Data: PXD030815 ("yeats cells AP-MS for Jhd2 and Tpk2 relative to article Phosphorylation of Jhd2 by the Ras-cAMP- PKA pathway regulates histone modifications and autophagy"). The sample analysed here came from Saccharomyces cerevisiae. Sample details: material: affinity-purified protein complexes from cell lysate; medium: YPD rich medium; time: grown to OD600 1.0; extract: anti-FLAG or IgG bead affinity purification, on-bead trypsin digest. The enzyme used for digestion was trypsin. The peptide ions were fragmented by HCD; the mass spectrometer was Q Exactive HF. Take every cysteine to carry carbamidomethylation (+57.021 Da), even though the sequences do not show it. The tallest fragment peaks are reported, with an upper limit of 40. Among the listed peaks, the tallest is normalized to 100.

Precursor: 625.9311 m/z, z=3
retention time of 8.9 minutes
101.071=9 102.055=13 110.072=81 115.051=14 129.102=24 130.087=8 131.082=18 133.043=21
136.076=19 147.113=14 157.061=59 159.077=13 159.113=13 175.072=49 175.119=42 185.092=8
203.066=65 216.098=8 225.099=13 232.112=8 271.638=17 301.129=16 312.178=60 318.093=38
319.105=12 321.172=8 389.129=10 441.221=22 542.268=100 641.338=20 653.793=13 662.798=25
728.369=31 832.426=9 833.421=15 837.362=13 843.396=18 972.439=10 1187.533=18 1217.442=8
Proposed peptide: SDDAYHSQEDSVTEHR
Assignment confidence: almost certain, 99%
Alternative assignments: none
Modified residues: none | Formula: C75H110N24O33 | Calculated mass: 1874.7667 Da | Precursor error: +2.5 ppm | Share of listed intensity explained: 76% | Bond coverage: 13 of 15 | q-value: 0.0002 | Observed mass: 1874.771 Da
Ion assignments:
101.071=9[imm. Q] 102.055=13[imm. E] 110.072=81[imm. H] 115.051=14[?] 129.102=24[?] 130.087=8[?] 131.082=18[?] 133.043=21[?]
136.076=19[imm. Y] 147.113=14[?] 157.061=59[?] 159.077=13[?] 159.113=13[?] 175.072=49[a2] 175.119=42[y1] 185.092=8[?]
203.066=65[b2] 216.098=8[int SQ] 225.099=13[int HS] 232.112=8[?] 271.638=17[y4^2] 301.129=16[int YH] 312.178=60[y2] 318.093=38[b3]
319.105=12[?] 321.172=8[y5^2] 389.129=10[b4] 441.221=22[y3] 542.268=100[y4] 641.338=20[y5] 653.793=13[y11-H2O^2] 662.798=25[y11^2]
728.369=31[y6] 832.426=9[?] 833.421=15[?] 837.362=13[y14^2] 843.396=18[y7] 972.439=10[y8] 1187.533=18[y10] 1217.442=8[b11-H2O]